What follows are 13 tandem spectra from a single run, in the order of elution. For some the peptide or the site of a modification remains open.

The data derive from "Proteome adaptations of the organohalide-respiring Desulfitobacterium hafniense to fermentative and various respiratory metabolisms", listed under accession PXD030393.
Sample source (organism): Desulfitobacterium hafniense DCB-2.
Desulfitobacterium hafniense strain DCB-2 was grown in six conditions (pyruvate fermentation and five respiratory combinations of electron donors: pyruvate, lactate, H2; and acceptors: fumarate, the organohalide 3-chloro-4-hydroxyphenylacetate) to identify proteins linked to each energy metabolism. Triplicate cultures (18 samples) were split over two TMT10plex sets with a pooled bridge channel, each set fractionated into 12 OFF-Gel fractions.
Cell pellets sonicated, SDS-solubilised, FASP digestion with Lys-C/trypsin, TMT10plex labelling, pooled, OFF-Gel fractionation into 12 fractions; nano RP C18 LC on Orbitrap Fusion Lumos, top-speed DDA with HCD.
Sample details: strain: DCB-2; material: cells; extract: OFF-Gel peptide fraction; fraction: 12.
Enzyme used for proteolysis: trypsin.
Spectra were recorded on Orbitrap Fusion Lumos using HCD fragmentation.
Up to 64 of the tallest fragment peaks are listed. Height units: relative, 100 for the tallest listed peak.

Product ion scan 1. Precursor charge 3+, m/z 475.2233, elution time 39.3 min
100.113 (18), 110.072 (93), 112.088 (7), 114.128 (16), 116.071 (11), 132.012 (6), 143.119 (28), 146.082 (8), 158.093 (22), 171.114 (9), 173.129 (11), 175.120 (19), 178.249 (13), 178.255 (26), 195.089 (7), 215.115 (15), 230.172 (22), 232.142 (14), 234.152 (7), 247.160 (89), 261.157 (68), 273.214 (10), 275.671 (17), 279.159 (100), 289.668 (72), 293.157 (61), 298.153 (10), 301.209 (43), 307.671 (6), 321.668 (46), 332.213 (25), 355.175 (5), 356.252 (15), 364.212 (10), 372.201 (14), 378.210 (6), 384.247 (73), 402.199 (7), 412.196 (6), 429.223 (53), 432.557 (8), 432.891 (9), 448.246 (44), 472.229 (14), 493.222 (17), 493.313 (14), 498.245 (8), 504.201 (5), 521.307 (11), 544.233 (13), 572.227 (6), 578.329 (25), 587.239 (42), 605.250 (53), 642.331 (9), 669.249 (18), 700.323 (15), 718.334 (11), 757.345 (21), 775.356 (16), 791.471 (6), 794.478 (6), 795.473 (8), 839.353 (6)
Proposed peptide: (tmt)-AM(ox)HGLC(cam)GGM(diox)GR (prob. 0.85)
What each peak is: {"imm(H)": 110.072, "imm(R-17)": 112.088, "y1-17": 158.093, "y1": 175.120, "y2-17": 215.115, "cleaved tag": 230.172, "y2": 232.142, "a1": 273.214, "b3^2+": 293.157, "b1": 301.209, "b4^2+": 321.668, "b5^2+": 378.210, "b2-64": 384.247, "b2": 448.246, "b3-64": 521.307, "b4-64": 578.329, "b4": 642.331, "y6": 669.249, "y8": 839.353}

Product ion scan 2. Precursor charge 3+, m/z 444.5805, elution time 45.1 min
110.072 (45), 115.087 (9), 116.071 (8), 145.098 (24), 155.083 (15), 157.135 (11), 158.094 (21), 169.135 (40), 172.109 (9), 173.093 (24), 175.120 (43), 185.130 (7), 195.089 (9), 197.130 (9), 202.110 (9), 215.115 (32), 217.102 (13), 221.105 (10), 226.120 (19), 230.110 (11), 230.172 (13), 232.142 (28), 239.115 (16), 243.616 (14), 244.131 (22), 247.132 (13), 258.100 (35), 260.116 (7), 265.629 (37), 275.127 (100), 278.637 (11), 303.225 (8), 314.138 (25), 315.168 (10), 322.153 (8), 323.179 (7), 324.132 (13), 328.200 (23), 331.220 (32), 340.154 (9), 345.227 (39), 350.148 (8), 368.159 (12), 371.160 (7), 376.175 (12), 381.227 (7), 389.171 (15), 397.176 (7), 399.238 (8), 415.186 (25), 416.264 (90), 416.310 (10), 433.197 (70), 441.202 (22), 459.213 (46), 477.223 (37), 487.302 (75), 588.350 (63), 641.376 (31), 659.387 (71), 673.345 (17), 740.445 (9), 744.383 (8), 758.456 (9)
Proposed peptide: HHTTPVATAALGR (prob. 0.99)
What each peak is: {"imm(H)": 110.072, "int. AT-28": 145.098, "int. AT-18": 155.083, "int. AL-28": 157.135, "y1-17": 158.094, "int. PV-28": 169.135, "int. AT": 173.093, "y1": 175.120, "int. AL": 185.130, "int. PV": 197.130, "y2-17": 215.115, "int. ATA-18": 226.120, "b4-18^2+": 230.110, "y2": 232.142, "b4^2+": 239.115, "int. ATA": 244.131, "a2": 247.132, "b2": 275.127, "b5-18^2+": 278.637, "int. ATAA": 315.168, "y3-17": 328.200, "y3": 345.227, "b3": 376.175, "y4-17": 399.238, "y4": 416.264, "b4-18": 459.213, "b4": 477.223, "y5": 487.302, "y6": 588.350, "y7-18": 641.376, "y7": 659.387, "b6": 673.345, "y8-18": 740.445, "b7": 744.383, "y8": 758.456}

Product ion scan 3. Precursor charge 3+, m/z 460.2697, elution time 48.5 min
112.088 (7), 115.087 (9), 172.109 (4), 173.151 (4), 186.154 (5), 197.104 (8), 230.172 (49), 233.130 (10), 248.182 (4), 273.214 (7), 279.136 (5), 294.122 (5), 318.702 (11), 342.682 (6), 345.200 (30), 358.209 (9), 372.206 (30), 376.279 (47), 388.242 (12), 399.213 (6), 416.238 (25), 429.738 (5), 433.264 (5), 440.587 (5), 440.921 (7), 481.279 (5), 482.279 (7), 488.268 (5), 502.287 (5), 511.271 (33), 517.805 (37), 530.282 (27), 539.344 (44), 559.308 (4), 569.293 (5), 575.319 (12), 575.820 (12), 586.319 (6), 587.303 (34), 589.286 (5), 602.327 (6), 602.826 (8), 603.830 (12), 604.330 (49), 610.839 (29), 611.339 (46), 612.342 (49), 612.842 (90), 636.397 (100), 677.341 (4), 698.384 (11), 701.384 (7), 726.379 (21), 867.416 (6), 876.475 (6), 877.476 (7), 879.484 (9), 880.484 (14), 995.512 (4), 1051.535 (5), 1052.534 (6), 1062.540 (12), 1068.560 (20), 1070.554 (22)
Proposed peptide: (tmt)-DANGRPYK(tmt) (prob. 0.99)
What each peak is: {"imm(R-17)": 112.088, "cleaved tag": 230.172, "y3^2+": 318.702, "b1": 345.200, "b5^2+": 372.206, "y1": 376.279, "a2": 388.242, "int. ANGR": 399.213, "b2": 416.238, "a3": 502.287, "y7^2+": 517.805, "b3": 530.282, "y2": 539.344, "a4": 559.308, "b4-18": 569.293, "b4": 587.303, "y3": 636.397, "b5-17": 726.379}

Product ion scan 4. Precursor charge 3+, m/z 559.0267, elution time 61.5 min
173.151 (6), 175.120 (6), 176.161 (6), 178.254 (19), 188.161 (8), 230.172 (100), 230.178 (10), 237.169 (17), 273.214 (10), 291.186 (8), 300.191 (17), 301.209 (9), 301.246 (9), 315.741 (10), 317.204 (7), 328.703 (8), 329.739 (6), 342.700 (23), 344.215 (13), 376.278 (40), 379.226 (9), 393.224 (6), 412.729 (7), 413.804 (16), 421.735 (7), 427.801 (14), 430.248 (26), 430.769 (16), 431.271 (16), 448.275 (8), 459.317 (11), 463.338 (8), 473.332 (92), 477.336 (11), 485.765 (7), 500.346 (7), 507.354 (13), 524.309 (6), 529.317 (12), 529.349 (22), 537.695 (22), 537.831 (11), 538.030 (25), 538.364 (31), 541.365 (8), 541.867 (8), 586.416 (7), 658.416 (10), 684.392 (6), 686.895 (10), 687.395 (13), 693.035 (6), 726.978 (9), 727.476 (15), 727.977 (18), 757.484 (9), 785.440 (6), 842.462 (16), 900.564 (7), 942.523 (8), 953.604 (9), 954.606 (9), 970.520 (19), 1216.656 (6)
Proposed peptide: (tmt)-AK(tmt)PVVQAM(ox)K(tmt) (prob. 0.75)
What each peak is: {"cleaved tag": 230.172, "a1": 273.214, "b1": 301.209, "b2^2+": 329.739, "y1": 376.278, "b4^2+": 427.801, "y2-64": 459.317, "b5^2+": 477.336, "p-64^3+": 537.695, "p-64^3+ isotope": 538.030, "p-64^3+ 2nd isotope": 538.364, "b6^2+": 541.365, "b6^2+ isotope": 541.867, "y4-64": 658.416, "y5-64": 757.484, "y7-64": 953.604, "y7-64 isotope": 954.606}

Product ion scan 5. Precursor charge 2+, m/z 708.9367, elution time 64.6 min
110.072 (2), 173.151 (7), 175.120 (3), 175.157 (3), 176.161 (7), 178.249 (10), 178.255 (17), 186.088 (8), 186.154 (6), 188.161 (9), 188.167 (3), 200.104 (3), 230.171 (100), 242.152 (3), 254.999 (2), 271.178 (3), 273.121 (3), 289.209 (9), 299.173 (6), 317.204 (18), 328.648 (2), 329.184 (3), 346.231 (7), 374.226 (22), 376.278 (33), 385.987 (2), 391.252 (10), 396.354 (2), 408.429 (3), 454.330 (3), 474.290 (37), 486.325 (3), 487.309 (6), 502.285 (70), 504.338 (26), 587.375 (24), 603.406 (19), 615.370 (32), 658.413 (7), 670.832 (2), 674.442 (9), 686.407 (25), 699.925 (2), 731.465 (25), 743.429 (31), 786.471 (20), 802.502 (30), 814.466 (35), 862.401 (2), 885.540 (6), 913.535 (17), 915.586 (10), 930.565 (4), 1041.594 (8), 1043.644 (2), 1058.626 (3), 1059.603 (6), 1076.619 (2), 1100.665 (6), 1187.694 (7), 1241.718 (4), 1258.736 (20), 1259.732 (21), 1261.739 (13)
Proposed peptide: (tmt)-SGQIAGAVQK(tmt) (prob. 0.99)
What each peak is: {"int. GQ": 186.088, "int. AGA": 200.104, "cleaved tag": 230.171, "int. QI": 242.152, "a1": 289.209, "int. GQI": 299.173, "b1": 317.204, "a2": 346.231, "b2": 374.226, "y1": 376.278, "a3": 474.290, "y2-18": 486.325, "y2-17": 487.309, "b3": 502.285, "y2": 504.338, "a4": 587.375, "y3": 603.406, "b4": 615.370, "a5": 658.413, "y4": 674.442, "b5": 686.407, "p-18^2+": 699.925, "y5": 731.465, "b6": 743.429, "a7": 786.471, "y6": 802.502, "b7": 814.466, "a8": 885.540, "b8": 913.535, "y7": 915.586, "b9": 1041.594, "y8": 1043.644, "y9": 1100.665}

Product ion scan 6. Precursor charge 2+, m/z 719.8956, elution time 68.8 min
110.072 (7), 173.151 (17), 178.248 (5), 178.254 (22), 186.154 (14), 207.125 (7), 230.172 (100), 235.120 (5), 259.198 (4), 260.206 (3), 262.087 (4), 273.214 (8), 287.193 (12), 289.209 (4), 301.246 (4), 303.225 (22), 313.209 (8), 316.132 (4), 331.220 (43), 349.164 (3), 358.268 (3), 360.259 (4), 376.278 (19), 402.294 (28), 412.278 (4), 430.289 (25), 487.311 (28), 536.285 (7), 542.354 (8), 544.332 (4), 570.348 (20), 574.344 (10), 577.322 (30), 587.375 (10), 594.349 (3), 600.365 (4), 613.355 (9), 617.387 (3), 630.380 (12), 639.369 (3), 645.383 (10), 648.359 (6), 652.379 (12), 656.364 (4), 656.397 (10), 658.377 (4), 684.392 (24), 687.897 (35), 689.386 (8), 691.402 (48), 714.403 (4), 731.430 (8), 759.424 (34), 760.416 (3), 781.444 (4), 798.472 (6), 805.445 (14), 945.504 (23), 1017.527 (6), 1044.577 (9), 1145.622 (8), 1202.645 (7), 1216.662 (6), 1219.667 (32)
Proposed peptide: (tmt)-TVGM(ox)NPW(diox)K(tmt) (prob. 0.90)
What each peak is: {"cleaved tag": 230.172, "a1": 303.225, "b1": 331.220, "y1-18": 358.268, "y1": 376.278, "a2": 402.294, "b2-18": 412.278, "b2": 430.289, "b3": 487.311, "b4-64": 570.348, "y2-17": 577.322, "y2": 594.349, "b5-64": 684.392, "p-64^2+": 687.897, "y3": 691.402, "b6-64": 781.444, "y4": 805.445, "y6-64": 945.504, "y7-64": 1044.577}

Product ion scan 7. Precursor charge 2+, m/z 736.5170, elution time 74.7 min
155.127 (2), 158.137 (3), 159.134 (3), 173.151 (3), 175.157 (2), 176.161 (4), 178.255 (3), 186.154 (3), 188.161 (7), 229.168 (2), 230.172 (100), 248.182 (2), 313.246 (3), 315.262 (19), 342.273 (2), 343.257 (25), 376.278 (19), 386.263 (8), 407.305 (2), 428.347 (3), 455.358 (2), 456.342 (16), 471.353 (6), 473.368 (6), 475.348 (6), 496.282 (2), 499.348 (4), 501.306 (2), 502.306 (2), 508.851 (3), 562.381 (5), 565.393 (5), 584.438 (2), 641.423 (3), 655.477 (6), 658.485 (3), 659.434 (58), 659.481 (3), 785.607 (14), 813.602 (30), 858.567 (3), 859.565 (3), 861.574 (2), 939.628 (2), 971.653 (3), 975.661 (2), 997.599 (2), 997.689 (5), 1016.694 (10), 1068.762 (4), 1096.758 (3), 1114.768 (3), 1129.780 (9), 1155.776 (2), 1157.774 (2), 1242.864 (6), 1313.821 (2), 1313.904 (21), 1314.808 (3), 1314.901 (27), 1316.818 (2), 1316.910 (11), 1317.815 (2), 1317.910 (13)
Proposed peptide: (tmt)-ILK(tmt)PSVK(tmt) (prob. 0.99)
What each peak is: {"cleaved tag": 230.172, "a1": 315.262, "b1": 343.257, "y1": 376.278, "a2": 428.347, "b2": 456.342, "int. LK(tmt)": 471.353, "y2": 475.348, "b5^2+": 499.348, "y5^2+": 508.851, "y3": 562.381, "y6^2+": 565.393, "y4-18": 641.423, "y4": 659.434, "a3": 785.607, "b3": 813.602, "b5": 997.689, "y5": 1016.694, "a6": 1068.762, "b6": 1096.758, "y6": 1129.780}

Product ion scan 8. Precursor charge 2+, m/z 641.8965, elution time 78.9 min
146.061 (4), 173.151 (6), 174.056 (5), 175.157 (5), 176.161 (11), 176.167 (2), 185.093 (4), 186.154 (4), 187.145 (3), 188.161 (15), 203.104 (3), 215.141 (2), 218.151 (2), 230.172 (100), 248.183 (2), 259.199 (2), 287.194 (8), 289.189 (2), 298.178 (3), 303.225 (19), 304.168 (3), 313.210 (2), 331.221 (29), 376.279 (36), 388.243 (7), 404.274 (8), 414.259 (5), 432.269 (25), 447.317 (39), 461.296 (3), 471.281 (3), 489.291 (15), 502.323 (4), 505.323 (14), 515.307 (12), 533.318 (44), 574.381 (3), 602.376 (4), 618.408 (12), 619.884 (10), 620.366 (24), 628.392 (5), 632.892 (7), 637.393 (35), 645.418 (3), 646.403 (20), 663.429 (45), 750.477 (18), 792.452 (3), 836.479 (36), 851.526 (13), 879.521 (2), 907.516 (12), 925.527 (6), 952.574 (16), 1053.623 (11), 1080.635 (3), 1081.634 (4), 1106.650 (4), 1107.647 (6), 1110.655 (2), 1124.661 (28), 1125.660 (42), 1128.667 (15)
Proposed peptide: (tmt)-TTTLW(kyn)AK(tmt) (prob. 0.90)
What each peak is: {"int. TT-18": 185.093, "int. TL-28": 187.145, "int. TT": 203.104, "int. TL": 215.141, "cleaved tag": 230.172, "a1": 303.225, "int. LW(kyn)": 304.168, "b1": 331.221, "y1": 376.279, "a2": 404.274, "b2-18": 414.259, "b2": 432.269, "y2": 447.317, "a3": 505.323, "b3-18": 515.307, "b3": 533.318, "a4": 618.408, "y3-17": 620.366, "b4-18": 628.392, "p-18^2+": 632.892, "y3": 637.393, "b4": 646.403, "y4": 750.477, "b5": 836.479, "y5": 851.526, "a6": 879.521, "b6": 907.516, "y6": 952.574}

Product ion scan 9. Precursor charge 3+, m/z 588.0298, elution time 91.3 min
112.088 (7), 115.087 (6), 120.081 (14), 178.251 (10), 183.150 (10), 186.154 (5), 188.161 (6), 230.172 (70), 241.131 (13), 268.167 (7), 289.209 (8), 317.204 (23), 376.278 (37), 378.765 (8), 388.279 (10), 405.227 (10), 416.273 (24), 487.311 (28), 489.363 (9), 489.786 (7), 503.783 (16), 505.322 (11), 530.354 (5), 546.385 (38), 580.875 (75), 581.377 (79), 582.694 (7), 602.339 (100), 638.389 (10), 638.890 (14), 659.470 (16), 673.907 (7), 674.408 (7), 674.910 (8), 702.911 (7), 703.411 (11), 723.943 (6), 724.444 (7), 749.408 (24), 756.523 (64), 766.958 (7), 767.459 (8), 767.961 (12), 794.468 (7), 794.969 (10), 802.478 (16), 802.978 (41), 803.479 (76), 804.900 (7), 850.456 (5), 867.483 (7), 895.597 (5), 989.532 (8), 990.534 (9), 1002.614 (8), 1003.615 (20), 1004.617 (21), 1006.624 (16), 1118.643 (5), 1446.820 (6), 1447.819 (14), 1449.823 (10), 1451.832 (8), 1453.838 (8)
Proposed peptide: (tmt)-SVAN(deam)FTRPLGIK(tmt) (prob. 0.99)
What each peak is: {"imm(R-17)": 112.088, "imm(F)": 120.081, "cleaved tag": 230.172, "int. PLG": 268.167, "a1": 289.209, "b1": 317.204, "y1": 376.278, "y5^2+": 378.765, "a2": 388.279, "int. FTR": 405.227, "b2": 416.273, "b3": 487.311, "y2": 489.363, "b7^2+": 503.783, "y3": 546.385, "y8^2+": 580.875, "y8^2+ isotope": 581.377, "b4": 602.339, "y9^2+": 638.389, "y9^2+ isotope": 638.890, "y4": 659.470, "y10^2+": 673.907, "y10^2+ isotope": 674.408, "y10^2+ 2nd isotope": 674.910, "b5": 749.408, "y5": 756.523, "b6": 850.456, "y6-17": 895.597, "b7-17": 989.532, "b7-17 isotope": 990.534}

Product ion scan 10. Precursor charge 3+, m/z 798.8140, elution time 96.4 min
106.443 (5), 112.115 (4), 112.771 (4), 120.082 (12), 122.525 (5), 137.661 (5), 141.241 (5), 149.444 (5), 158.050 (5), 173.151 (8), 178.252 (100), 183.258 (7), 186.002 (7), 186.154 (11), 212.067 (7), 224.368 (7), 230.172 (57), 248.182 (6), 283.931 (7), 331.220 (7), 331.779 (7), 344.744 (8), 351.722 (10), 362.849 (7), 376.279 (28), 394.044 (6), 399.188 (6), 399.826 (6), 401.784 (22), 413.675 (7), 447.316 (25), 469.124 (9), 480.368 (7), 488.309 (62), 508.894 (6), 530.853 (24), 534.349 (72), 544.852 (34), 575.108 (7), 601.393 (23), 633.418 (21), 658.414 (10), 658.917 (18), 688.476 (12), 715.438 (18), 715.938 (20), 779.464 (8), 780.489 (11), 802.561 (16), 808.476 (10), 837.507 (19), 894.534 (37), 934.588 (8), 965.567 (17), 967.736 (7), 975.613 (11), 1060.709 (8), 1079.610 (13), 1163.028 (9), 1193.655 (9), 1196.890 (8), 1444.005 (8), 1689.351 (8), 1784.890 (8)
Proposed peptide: (tmt)-TK(tmt)PW(kyn)LLNNAGGFVSAK(tmt) (prob. 0.90)
What each peak is: {"imm(F)": 120.082, "cleaved tag": 230.172, "b1": 331.220, "b2^2+": 344.744, "y1": 376.279, "y2": 447.316, "b4^2+": 488.309, "y3": 534.349, "b5^2+": 544.852, "b6^2+": 601.393, "y4": 633.418, "b7^2+": 658.414, "b2": 688.476, "b8^2+": 715.438, "b8^2+ isotope": 715.938, "b10^2+": 779.464, "y5": 780.489, "y6": 837.507, "y7": 894.534, "y8": 965.567, "b4": 975.613, "y9": 1079.610, "y10": 1193.655}

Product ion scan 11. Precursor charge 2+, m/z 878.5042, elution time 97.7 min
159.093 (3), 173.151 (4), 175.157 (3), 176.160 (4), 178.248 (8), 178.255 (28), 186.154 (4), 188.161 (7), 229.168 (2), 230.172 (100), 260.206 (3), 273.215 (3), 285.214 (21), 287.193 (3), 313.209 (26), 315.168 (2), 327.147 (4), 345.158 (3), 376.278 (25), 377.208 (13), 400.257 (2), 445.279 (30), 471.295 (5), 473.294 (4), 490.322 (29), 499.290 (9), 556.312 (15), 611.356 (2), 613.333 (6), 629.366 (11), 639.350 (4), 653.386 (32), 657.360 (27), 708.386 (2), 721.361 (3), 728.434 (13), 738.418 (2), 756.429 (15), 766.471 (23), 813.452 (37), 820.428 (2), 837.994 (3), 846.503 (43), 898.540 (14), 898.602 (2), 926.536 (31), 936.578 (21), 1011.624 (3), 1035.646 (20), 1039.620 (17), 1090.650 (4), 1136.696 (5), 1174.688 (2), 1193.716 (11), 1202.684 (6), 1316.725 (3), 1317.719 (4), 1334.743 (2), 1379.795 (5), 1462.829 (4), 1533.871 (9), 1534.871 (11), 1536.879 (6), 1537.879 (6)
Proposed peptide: (tmt)-M(ox)WGTVGIIYNK(tmt) (prob. 0.99)
What each peak is: {"imm(W)": 159.093, "cleaved tag": 230.172, "int. GTVG": 315.168, "int. WGT-18": 327.147, "int. WGT": 345.158, "y1": 376.278, "b1": 377.208, "y2-17": 473.294, "y2": 490.322, "b2-64": 499.290, "b3-64": 556.312, "y3": 653.386, "b4-64": 657.360, "b4": 721.361, "b5-64": 756.429, "y4": 766.471, "b6-64": 813.452, "b5": 820.428, "p-64^2+": 846.503, "b7-64": 926.536, "y6": 936.578, "y7": 1035.646, "b8-64": 1039.620, "y8": 1136.696, "y9": 1193.716, "b9-64": 1202.684, "b10-64": 1316.725, "b10-64 isotope": 1317.719, "y10": 1379.795}

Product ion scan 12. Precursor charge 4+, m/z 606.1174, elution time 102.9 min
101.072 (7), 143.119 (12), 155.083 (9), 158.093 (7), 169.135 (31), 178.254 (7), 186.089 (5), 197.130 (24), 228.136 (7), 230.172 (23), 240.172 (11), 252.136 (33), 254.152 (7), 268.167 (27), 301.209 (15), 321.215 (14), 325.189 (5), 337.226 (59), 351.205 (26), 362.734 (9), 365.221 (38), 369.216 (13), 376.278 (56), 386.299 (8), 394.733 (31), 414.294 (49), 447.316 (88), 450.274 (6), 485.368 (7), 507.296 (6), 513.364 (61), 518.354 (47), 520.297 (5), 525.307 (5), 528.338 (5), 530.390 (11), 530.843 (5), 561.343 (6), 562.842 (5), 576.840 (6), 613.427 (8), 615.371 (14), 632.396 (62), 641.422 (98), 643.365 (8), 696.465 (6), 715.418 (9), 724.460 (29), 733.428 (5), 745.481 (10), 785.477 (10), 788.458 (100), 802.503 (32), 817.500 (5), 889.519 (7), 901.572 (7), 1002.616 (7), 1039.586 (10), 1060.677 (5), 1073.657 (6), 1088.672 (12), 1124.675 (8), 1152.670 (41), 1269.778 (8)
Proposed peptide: (tmt)-AIVQM(ox)PPGIPVATVGINAAK(tmt) (prob. 0.99)
What each peak is: {"imm(Q)": 101.072, "int. PG": 155.083, "int. NA-28": 158.093, "int. PV-28": 169.135, "int. NA": 186.089, "int. PV": 197.130, "int. VQ": 228.136, "cleaved tag": 230.172, "int. PPG": 252.136, "int. PGI": 268.167, "b1": 301.209, "int. PPGI": 365.221, "int. PVAT": 369.216, "y1": 376.278, "a2": 386.299, "b2": 414.294, "y2": 447.316, "a3": 485.368, "b3": 513.364, "y3": 518.354, "int. PVATVG": 525.307, "int. PPGIPV": 561.343, "a4": 613.427, "y4-17": 615.371, "y4": 632.396, "b4": 641.422, "b5-64": 724.460, "y5": 745.481, "y6-17": 785.477, "b5": 788.458, "y6": 802.503, "y15^2+": 817.500, "y7": 901.572, "y8": 1002.616, "b8": 1039.586, "y9": 1073.657, "b9-64": 1088.672, "a9": 1124.675, "b9": 1152.670, "y11": 1269.778}

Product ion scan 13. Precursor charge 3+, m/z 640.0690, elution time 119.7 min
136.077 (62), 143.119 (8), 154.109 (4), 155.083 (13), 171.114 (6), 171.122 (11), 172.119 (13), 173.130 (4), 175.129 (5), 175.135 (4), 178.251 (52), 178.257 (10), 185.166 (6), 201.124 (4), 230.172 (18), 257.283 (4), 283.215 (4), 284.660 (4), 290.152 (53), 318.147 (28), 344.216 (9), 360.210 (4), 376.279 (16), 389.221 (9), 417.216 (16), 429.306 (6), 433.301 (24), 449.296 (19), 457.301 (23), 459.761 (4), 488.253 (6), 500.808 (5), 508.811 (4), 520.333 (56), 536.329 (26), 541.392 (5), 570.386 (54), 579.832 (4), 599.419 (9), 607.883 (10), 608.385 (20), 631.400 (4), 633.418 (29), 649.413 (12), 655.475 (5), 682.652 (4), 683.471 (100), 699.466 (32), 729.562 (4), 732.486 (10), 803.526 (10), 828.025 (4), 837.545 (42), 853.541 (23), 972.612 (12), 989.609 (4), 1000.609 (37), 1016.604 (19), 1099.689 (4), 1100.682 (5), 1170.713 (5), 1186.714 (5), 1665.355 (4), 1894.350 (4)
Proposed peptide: (tmt)-NLIIP(ox)GYVAVISGK(tmt) (prob. 0.60)
What each peak is: {"imm(Y)": 136.077, "int. VA-28": 143.119, "int. VA": 171.114, "int. IS-28": 173.130, "int. IS": 201.124, "cleaved tag": 230.172, "b1": 344.216, "y1": 376.279, "a2": 429.306, "y2": 433.301, "b2": 457.301, "y3": 520.333, "b3": 570.386, "y4": 633.418, "a4": 655.475, "b4": 683.471, "y5": 732.486, "y6": 803.526, "b6": 853.541, "b7": 1016.604, "b9": 1186.714}